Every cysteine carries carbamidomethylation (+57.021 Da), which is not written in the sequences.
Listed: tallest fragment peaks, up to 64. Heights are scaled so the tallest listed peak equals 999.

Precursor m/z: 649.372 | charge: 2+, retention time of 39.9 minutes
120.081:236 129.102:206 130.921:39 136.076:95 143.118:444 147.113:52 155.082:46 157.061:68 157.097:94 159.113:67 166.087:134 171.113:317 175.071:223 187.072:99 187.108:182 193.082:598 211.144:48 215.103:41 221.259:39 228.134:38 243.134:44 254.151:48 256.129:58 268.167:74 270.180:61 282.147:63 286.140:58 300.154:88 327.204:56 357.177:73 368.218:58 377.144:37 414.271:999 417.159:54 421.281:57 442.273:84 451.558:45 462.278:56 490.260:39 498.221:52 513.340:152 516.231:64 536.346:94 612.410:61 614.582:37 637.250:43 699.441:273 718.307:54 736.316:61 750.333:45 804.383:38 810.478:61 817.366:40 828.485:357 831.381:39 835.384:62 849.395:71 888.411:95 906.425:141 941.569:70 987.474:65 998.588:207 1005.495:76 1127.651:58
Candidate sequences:
1. GLEGLESVVPGIK (very high, 99%)
Modifications: none
Formula: C58H100N14O19
Calculated monoisotopic mass: 1296.7289 Da
Explained intensity: 54%
Cleavages seen: 9 of 12
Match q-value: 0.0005
Termini: one end was not made by the enzyme
Order not shown by the fragments: G1-L2, P10-I12
Peak identities:
| m/z | ion |
|---|---|
| 414.271 | y4 |
| 143.118 | a2 |
| 828.485 | y8 |
| 171.113 | b2 |
| 699.441 | y7 |
| 998.588 | y10 |
| 129.102 | y1-H2O |
| 187.108 | int. SV |
| 513.340 | y5 |
| 187.072 | int. EG |
| 300.154 | b3 |
| 268.167 | int. PGI |
| 357.177 | b4 |
| 941.569 | y9 |
| 159.113 | int. SV-CO |
| 282.147 | b3-H2O |
| 810.478 | y8-H2O |
| 612.410 | y6 |
| 462.278 | y9-H2O++ |
| 147.113 | y1 |
| 254.151 | int. VPG |
| 155.082 | int. PG |
| 243.134 | int. LE |

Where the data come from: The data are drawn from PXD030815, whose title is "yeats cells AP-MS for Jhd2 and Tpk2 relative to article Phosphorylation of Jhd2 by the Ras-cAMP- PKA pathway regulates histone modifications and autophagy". Sample source (organism): Saccharomyces cerevisiae. Recorded for this sample: material: affinity-purified protein complexes from cell lysate; medium: YPD rich medium; time: grown to OD600 1.0; extract: anti-FLAG or IgG bead affinity purification, on-bead trypsin digest. Digestion enzyme: trypsin. Recorded with HCD fragmentation (instrument: Q Exactive HF).